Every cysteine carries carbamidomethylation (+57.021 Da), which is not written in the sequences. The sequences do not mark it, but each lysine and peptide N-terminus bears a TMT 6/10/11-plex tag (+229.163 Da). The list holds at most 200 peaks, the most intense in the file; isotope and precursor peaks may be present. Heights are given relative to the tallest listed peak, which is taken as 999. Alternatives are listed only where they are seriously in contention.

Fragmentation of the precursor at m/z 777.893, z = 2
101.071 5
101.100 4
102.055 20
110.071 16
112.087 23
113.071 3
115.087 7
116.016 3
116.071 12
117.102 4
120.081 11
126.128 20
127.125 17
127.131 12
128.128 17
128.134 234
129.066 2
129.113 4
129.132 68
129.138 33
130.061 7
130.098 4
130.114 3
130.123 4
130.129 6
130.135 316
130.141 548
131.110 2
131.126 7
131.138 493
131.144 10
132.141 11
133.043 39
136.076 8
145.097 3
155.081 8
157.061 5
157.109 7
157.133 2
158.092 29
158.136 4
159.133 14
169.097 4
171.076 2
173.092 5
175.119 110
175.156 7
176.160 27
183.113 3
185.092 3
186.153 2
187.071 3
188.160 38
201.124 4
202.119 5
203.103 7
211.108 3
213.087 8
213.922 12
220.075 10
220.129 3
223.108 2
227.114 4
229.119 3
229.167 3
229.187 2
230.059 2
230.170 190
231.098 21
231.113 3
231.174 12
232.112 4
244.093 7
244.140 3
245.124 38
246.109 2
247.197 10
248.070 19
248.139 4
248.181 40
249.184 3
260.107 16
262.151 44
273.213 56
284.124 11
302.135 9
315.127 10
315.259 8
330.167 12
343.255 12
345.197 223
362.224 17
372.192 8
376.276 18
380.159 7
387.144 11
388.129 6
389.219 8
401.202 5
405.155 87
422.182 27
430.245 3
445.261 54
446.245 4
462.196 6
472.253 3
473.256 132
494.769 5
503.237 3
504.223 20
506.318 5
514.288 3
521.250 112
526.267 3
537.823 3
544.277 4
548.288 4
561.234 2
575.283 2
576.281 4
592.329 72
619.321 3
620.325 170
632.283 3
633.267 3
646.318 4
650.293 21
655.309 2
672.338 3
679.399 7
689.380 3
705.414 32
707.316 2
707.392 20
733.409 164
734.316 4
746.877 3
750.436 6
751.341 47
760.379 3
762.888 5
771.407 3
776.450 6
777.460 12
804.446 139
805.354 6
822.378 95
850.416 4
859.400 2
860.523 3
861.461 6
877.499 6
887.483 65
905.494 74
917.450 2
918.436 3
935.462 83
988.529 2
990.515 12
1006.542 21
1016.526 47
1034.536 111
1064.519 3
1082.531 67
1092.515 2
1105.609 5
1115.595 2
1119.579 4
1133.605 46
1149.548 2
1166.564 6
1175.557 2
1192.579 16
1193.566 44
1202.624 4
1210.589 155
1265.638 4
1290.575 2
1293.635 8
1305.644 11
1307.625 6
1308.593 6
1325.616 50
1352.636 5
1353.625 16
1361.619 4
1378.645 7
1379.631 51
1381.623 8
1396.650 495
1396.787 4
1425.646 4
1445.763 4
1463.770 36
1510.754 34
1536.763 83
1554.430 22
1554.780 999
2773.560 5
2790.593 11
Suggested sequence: DQFLATEVCSR
Est. probability: 0.99
Other possibilities: none in contention
Modified residues: only the fixed ones
Elemental formula: C63[13C]4H108N17[15N]O22S
Precursor neutral mass: 1553.771 Da
Peptide ends: one end was not made by the enzyme
Ions assigned: 101.071 imm Q; 102.055 imm E; 112.087 imm R-NH3; 120.081 imm F; 126.128 reporter ion; 127.125 reporter ion; 127.131 reporter ion; 128.128 reporter ion; 128.134 reporter ion; 129.113 imm R; 129.132 reporter ion; 129.138 reporter ion; 130.129 reporter ion; 130.135 reporter ion; 130.141 reporter ion; 131.138 reporter ion; 131.144 reporter ion; 132.141 reporter ion iso1; 133.043 imm C(cam); 145.097 internal-AT-CO; 155.081 internal-AT-H2O; 157.109 y1-H2O; 158.092 y1-NH3; 173.092 internal-AT; 175.119 y1; 201.124 internal-EV-CO; 203.103 internal-TE-CO; 211.108 internal-EV-H2O; 213.087 internal-TE-H2O; 220.075 internal-CS-CO; 229.119 internal-EV; 230.059 internal-CS-H2O; 230.170 tag ion; 231.098 internal-TE; 231.174 tag ion iso1; 232.112 internal-VC-CO; 244.140 y2-H2O; 245.124 y2-NH3; 248.070 internal-CS; 260.107 internal-VC; 262.151 y2; 284.124 internal-ATE-H2O; 302.135 internal-ATE; 330.167 internal-TEV; 345.197 b1; 389.219 internal-QFL; 401.202 internal-ATEV; 405.155 y3-NH3; 422.182 y3; 445.261 a2; 473.256 b2; 503.237 y4-H2O; 504.223 y4-NH3; 521.250 y4; 592.329 a3; 620.325 b3; 632.283 y5-H2O; 633.267 y5-NH3; 650.293 y5; 705.414 a4; 733.409 b4; 734.316 y6-NH3; 751.341 y6; 776.450 a5; 804.446 b5; 805.354 y7-NH3; 822.378 y7; 877.499 a6; 887.483 b6-H2O; 905.494 b6; 917.450 y8-H2O; 918.436 y8-NH3; 935.462 y8; 1006.542 a7; 1016.526 b7-H2O; 1034.536 b7; 1064.519 y9-H2O; 1082.531 y9; 1105.609 a8; 1115.595 b8-H2O; 1133.605 b8; 1192.579 y10-H2O; 1193.566 y10-NH3; 1210.589 y10; 1265.638 a9; 1293.635 b9; 1554.780 precursor

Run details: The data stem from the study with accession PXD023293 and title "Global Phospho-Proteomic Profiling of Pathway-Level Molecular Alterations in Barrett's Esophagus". The sample was obtained from Homo sapiens. Sample conditions: material: esophageal biopsy; multiplexed: Barrett's esophagus, paired adjacent normal and non-Barrett's control biopsies. Proteins were subjected to digestion with trypsin. MS instrument: Q Exactive HF-X. The peak lists were processed by MaxQuant, which moves fragments of known charge to their 1+ m/z.